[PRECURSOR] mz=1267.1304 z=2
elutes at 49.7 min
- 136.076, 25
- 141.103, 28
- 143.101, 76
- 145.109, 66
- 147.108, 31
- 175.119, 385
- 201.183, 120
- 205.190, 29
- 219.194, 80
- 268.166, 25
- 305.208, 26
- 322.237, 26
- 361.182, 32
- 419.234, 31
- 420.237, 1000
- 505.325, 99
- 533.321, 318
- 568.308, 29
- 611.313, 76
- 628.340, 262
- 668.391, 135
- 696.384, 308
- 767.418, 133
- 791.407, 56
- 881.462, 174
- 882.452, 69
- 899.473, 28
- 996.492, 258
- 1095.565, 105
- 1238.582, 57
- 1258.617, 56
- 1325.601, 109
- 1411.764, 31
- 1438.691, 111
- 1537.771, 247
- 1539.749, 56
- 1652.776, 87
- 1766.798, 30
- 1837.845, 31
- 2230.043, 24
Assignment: [+304.2054]-DLYANN[+0.9840]VLSGGTTMYPGIADR [very high, 98%]
Mods: an iTRAQ 8-plex tag on the N-terminus and deamidation on N6 | Molecular formula: C103[13C]7H173N28[15N]O37S | Precursor mass error: -0.4 ppm | Residues whose order the peaks leave open: G10-M14, P16-I18, A19-D20
Ions assigned:
- 136.076, 25 "immonium Y"
- 141.103, 28 "unknown"
- 143.101, 76 "unknown"
- 145.109, 66 "unknown"
- 147.108, 31 "unknown"
- 175.119, 385 "y1+"
- 201.183, 120 "unknown"
- 205.190, 29 "unknown"
- 219.194, 80 "unknown"
- 268.166, 25 "PGI internal"
- 305.208, 26 "unknown"
- 322.237, 26 "unknown"
- 361.182, 32 "y3+"
- 419.234, 31 "unknown"
- 420.237, 1000 "b1+"
- 505.325, 99 "a2+"
- 533.321, 318 "b2+"
- 568.308, 29 "unknown"
- 611.313, 76 "y6-NH3+"
- 628.340, 262 "y6+"
- 668.391, 135 "a3+"
- 696.384, 308 "b3+"
- 767.418, 133 "b4+"
- 791.407, 56 "y7+"
- 881.462, 174 "b5+"
- 882.452, 69 "unknown"
- 899.473, 28 "unknown"
- 996.492, 258 "b6+"
- 1095.565, 105 "b7+"
- 1238.582, 57 "y12+"
- 1258.617, 56 "p-NH3++"
- 1325.601, 109 "y13+"
- 1411.764, 31 "unknown"
- 1438.691, 111 "y14+"
- 1537.771, 247 "y15+"
- 1539.749, 56 "unknown"
- 1652.776, 87 "y16+"
- 1766.798, 30 "unknown"
- 1837.845, 31 "y18+"
- 2230.043, 24 "unknown"

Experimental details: Proteins were proteolysed with trypsin. Which instrument? Q Exactive.